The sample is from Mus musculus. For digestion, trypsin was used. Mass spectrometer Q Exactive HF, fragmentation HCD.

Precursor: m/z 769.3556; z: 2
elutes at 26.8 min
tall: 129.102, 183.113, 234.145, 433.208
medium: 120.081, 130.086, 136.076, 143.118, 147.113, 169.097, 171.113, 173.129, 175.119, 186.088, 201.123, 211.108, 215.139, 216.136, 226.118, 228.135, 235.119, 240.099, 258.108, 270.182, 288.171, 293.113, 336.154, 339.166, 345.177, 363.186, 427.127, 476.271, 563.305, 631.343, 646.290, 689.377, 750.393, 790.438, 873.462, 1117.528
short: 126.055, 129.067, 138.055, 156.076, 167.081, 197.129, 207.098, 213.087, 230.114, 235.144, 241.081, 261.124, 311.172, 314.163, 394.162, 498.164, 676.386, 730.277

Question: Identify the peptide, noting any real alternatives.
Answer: EVQEDM[+15.9949]NLSLESK (secure)

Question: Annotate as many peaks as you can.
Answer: 129.102 y1-18, 234.145 y2, 201.123 a2, 563.305 y5, 147.113 y1, 345.177 y3-18, 339.166 b3-18, 130.086 y1-17, 363.186 y3, 211.108 b2-18, 476.271 y4, 216.136 y2-18, 646.290 y11-18^2, 790.438 y7, 730.277 b6-18, 676.386 y6

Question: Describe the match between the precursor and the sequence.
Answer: That is an error of -0.7 ppm, since the calculated m/z is 769.3562.

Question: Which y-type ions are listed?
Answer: y1, y2, y3, y4, y5, y6 and y7.

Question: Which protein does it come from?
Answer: Cytochrome P450 7B1 (Cyp7b1, Q60991), residues 369 to 381.

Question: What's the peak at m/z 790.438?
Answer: You are looking at y7 at m/z 790.438, which corresponds to the last 7 residues (NLSLESK), charge 1+.